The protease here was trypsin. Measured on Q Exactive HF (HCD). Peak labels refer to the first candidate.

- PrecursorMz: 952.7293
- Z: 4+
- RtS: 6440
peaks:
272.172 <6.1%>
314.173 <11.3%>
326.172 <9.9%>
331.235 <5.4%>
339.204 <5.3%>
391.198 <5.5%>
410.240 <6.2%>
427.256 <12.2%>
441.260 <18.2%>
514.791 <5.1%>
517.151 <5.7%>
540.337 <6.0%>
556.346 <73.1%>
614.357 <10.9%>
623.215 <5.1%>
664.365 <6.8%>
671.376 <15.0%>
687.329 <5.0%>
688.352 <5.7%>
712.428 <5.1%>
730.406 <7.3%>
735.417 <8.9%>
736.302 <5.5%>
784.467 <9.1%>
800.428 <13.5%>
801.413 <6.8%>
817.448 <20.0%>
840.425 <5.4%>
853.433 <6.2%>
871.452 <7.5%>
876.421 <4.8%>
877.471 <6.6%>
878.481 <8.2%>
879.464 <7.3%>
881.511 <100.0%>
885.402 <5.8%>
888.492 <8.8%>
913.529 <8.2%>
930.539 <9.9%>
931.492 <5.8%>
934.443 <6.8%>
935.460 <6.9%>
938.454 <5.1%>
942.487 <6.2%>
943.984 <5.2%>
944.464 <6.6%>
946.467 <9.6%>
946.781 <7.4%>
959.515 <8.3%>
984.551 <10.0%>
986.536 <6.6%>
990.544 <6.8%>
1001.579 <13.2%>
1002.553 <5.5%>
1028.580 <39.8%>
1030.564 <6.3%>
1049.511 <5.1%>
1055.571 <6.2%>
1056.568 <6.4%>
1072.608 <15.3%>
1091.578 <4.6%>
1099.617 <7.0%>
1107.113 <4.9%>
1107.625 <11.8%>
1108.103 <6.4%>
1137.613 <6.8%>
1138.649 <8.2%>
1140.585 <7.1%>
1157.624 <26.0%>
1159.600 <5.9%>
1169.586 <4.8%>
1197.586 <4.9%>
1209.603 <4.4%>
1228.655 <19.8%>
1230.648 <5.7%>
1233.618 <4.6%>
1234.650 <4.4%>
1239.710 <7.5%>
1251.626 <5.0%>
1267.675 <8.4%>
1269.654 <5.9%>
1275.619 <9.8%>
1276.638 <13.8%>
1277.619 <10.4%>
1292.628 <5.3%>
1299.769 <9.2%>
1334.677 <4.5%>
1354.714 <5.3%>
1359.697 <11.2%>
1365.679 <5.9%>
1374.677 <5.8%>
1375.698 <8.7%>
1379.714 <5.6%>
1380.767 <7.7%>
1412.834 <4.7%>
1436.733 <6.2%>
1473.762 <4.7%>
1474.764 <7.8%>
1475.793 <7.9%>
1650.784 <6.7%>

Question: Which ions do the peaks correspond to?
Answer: y3 +LAK = 331.24, y5 +PQ = 556.35, y6 +D = 671.38, y7 +L = 784.47, y8 +P = 881.51, y8++ = 441.26, y9 +F = 1028.58, y9++ = 514.79, y10 +E = 1157.62, y11 +A = 1228.66, y12 +M(ox) = 1375.70, y12++ = 688.35, y15 +GSM = 1650.78, b3 +ALE = 314.17, b4 +L = 427.26, b5 +L = 540.34, b7 +NY = 817.45, b8 +L = 930.54, b9 +A = 1001.58, b10 +A = 1072.61, y10-NH3 = 1140.59, y17-NH3++ = 938.45, b7-NH3 = 800.43, b9-NH3 = 984.55, b10-NH3 = 1055.57, PLD internal = 326.17, PQL internal = 339.20, LNY internal = 391.20, PQLA internal = 410.24, PLDPQL internal = 664.37, b10-NH3 13C = 1056.57

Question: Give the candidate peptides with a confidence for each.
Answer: ALELLNYLAALNDDGDLTELGSMM(ox)AEFPLDPQLAK
Match probability: 85%
Lower-ranked matches: ALELLNYLAALNDDGDLTELGSM(ox)MAEFPLDPQLAK (10%)
These differ only in where the modification sits.

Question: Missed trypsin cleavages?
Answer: Missed cleavages: none.

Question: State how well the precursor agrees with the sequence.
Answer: theoretical_mz=952.7231; error=+6.5 ppm.